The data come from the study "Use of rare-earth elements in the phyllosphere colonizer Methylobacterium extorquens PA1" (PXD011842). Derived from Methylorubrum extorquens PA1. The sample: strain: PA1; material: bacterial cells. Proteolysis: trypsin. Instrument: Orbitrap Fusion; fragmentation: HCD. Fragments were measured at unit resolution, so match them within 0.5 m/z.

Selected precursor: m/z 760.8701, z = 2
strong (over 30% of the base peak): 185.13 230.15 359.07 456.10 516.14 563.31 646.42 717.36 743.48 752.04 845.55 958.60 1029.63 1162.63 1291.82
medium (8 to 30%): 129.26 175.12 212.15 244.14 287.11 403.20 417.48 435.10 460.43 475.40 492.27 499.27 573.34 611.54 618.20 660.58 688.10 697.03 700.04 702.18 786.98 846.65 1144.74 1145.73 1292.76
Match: [+57.0215]-ATFDALKNEDSPR - 80%
Precursor neutral mass: 1519.726 Da
Fragment annotation:
* 129.26 = b1+
* 175.12 = y1+
* 212.15 = b2-H2O+
* 230.15 = b2+
* 492.27 = b4+
* 563.31 = b5+
* 646.42 = y11++
* 688.10 = y12-H2O++
* 697.03 = y12++
* 717.36 = y6+
* 752.04 = p-H2O++
* 845.55 = y7+
* 846.65 = y7+ isotope
* 958.60 = y8+
* 1029.63 = y9+
* 1144.74 = y10+
* 1145.73 = y10+ isotope
* 1162.63 = b10+
* 1291.82 = y11+
* 1292.76 = y11+ isotope